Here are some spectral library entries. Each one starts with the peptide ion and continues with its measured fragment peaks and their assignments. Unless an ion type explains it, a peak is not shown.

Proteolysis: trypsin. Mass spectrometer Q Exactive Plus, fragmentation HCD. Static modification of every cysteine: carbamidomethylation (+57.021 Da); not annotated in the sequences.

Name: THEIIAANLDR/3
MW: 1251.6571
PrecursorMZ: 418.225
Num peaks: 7
158.0922 16 y_1-NH3
175.1191 100 y_1
239.1136 12 b_2
290.1459 26 y_2
368.1559 25 b_3
481.2427 15 b_4
517.2736 12 y_4
Estimated confidence: 0.99